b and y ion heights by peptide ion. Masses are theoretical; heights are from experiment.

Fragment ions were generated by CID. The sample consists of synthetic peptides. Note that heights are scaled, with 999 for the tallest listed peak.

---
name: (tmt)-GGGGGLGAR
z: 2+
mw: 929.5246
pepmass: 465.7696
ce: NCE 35
ions:
  175.12: 440  # y1
  208.63: 10  # y4 2+
  237.15: 10  # y5 2+
  246.16: 60  # y2
  287.19: 130  # b1
  294.17: 20  # y7 2+
  303.18: 60  # y3
  322.68: 30  # y8 2+
  344.21: 80  # b2
  401.23: 140  # b3
  416.26: 140  # y4
  458.26: 220  # b4
  473.28: 50  # y5
  515.28: 579  # b5
  530.30: 110  # y6
  587.33: 110  # y7
  628.36: 819  # b6
  644.35: 210  # y8
  685.38: 999  # b7
  756.42: 939  # b8

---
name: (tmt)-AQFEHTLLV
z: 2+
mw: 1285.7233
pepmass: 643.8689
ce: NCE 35
ions:
  421.72: 80  # b5 2+
  472.25: 390  # b6 2+
  528.79: 659  # b7 2+
  576.33: 100  # b3
  582.36: 10  # y5
  585.33: 999  # b8 2+
  705.38: 50  # b4
  842.44: 50  # b5
  943.48: 20  # b6